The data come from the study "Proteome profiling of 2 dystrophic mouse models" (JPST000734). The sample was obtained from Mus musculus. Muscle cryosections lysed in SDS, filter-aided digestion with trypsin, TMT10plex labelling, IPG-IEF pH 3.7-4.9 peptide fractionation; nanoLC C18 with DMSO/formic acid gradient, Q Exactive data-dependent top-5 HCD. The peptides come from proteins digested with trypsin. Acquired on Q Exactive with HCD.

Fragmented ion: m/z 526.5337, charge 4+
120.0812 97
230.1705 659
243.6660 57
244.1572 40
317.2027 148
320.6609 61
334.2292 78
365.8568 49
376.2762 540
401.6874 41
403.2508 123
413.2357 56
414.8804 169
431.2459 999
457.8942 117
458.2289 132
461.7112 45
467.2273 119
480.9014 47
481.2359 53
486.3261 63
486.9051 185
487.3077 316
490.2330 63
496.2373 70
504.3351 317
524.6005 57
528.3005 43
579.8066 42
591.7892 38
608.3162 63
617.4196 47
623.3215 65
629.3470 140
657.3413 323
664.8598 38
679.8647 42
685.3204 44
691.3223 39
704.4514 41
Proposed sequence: [TMT6plex]-SNPELTTLFESIQK[TMT6plex], carrying a calcium ion in place of two protons (+37.947 Da) at an undetermined site
Certainty: 90%
Other possibilities: -
Identified fragments:
376.28	y1
504.34	y2
617.42	y3
704.45	y4
317.20	b1
431.25	b2
528.30	b3
657.34	b4
486.33	y2-18
487.31	y2-17
244.16	y2-17^2+
608.32	y8-17^2+
413.24	b2-18
403.25	a2
629.35	a4
120.08	immonium F
230.17	cleaved tag